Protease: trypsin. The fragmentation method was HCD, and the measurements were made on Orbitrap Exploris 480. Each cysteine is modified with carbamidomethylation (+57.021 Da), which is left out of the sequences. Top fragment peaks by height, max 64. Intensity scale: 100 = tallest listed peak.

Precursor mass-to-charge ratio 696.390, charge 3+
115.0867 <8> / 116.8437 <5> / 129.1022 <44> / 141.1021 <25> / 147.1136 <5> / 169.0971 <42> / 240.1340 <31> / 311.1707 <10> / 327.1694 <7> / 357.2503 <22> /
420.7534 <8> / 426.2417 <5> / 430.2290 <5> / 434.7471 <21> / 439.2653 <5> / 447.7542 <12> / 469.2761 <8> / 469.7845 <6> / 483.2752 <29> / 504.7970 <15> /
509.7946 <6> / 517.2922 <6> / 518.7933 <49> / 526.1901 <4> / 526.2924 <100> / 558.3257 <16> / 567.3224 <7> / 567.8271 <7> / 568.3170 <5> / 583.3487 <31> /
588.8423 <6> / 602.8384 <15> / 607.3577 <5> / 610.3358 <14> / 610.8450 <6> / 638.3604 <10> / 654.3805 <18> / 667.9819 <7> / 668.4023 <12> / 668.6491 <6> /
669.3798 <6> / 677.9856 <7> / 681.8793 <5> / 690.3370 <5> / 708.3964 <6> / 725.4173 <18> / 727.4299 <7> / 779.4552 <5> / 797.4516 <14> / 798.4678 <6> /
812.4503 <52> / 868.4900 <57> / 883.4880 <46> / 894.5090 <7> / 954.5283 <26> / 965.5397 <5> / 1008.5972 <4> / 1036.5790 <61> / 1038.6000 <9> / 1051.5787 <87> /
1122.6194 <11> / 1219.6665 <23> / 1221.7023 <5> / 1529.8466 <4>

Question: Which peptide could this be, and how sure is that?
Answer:
1. KETAKPAAAPAPAASAAPEPLK (firm)

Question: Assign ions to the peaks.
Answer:
| m/z | ion |
|---|---|
| 129.10 | y(1)-H2O |
| 141.10 | internal-PA-CO |
| 147.11 | y(1) |
| 169.10 | internal-PA |
| 240.13 | b(2)-H2O |
| 311.17 | internal-PAAA |
| 327.17 | internal-PAAS |
| 357.25 | y(3) |
| 426.24 | b(9)-NH3²⁺ |
| 430.23 | b(4) |
| 434.75 | b(9)²⁺ |
| 483.28 | b(10)²⁺ |
| 509.79 | b(11)-H2O²⁺ |
| 517.29 | y(11)-H2O²⁺ |
| 518.79 | b(11)²⁺ |
| 526.29 | y(11)²⁺ |
| 558.33 | b(5) |
| 567.32 | b(12)²⁺ |
| 567.83 | b(12)²⁺+i |
| 583.35 | y(5) |
| 602.84 | b(13)²⁺ |
| 610.34 | y(13)²⁺ |
| 638.36 | b(14)²⁺ |
| 654.38 | y(6) |
| 681.88 | b(15)²⁺ |
| 708.40 | b(7)-H2O |
| 725.42 | y(7) |
| 797.45 | b(8) |
| 812.45 | y(8) |
| 868.49 | b(9) |
| 883.49 | y(9) |
| 954.53 | y(10) |
| 965.54 | b(10) |
| 1036.58 | b(11) |
| 1051.58 | y(11) |
| 1122.62 | y(12) |
| 1219.67 | y(13) |
| 1529.85 | y(17) |

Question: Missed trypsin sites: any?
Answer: 1 found, after K1.

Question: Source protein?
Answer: Myosin, light polypeptide 4 (Myl4, D6RFU4), residues 10 to 31.

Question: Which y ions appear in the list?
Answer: y1, y3, y5, y6, y7, y8, y9, y10, y11, y12, y13 and y17.

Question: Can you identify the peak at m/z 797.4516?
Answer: m/z 797.4516, ion b(8), the first 8 residues (KETAKPAA), charge 1+.